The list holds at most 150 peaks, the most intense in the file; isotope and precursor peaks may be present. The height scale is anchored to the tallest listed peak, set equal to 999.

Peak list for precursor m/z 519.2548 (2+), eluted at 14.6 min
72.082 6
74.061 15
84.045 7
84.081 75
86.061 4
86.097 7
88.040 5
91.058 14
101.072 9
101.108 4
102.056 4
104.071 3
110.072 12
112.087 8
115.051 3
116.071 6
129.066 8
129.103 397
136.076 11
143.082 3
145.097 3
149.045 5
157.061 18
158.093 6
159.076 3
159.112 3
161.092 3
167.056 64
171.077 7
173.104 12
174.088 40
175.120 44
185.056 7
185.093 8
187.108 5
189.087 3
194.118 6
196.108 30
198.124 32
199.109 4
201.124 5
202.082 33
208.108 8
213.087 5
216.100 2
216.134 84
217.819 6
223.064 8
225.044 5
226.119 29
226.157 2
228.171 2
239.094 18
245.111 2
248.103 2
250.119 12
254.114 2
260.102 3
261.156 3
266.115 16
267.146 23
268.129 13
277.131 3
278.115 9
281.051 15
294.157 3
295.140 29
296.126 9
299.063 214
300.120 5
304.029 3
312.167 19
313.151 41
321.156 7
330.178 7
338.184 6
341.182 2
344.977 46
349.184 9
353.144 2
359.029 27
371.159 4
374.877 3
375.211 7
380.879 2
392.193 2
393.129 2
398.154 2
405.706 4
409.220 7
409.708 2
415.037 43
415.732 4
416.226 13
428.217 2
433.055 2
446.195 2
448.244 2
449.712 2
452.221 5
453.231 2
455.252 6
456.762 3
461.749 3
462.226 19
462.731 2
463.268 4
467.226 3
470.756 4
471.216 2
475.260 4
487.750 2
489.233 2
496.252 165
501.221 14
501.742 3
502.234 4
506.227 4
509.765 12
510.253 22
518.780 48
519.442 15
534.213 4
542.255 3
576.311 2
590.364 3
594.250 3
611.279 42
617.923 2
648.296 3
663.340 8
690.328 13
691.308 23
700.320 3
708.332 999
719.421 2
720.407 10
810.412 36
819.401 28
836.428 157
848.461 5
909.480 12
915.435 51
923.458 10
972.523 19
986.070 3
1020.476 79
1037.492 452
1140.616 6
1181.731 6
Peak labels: 175.12 -> y(1) | 338.18 -> y(2) | 409.22 -> y(3) | 496.25 -> y(4) | 611.28 -> y(5) | 708.33 -> y(6) | 836.43 -> y(7) | 923.46 -> y(8) | 202.08 -> b(2) | 330.18 -> b(3) | 542.26 -> b(5) | 158.09 -> y(1)-17 | 321.16 -> y(2)-17 | 392.19 -> y(3)-17 | 594.25 -> y(5)-17 | 690.33 -> y(6)-18 | 691.31 -> y(6)-17 | 819.40 -> y(7)-17 | 409.71 -> y(7)-18(2+) | 453.23 -> y(8)-18(2+) | 185.06 -> b(2)-17 | 312.17 -> b(3)-18 | 313.15 -> b(3)-17 | 174.09 -> a(2) | 510.25 -> parent-18(2+) | 159.08 -> SA internal | 185.09 -> PD-28 internal | 198.12 -> SK-18 internal | 213.09 -> PD internal | 216.13 -> SK internal | 226.16 -> KP internal | 300.12 -> PDS internal | 341.18 -> KPD internal | 371.16 -> PDSA internal | 428.22 -> SKPD internal | 84.08 -> immonium K-17 | 88.04 -> immonium D | 101.11 -> immonium K | 112.09 -> immonium R-17 | 136.08 -> immonium Y
Best hit: NSKPDSAYR
Posterior probability: 99%
Modifications: none
Calculated mass: 1036.4938 Da
Bonds covered: 8 of 8
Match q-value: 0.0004
Source protein: Fatty acid CoA ligase Acsl3 (ACSL3, O95573)
Protein positions: 61-69
Protein's organism: Homo sapiens
Observed mass: 1036.495 Da
Stretches of unproven order: none

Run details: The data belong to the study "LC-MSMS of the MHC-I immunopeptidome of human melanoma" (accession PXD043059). Origin (species): Homo sapiens. Sample details: extract: MHC class I immunoprecipitated peptides. No protease step here; the peptides were measured undigested. Source instrument: orbitrap.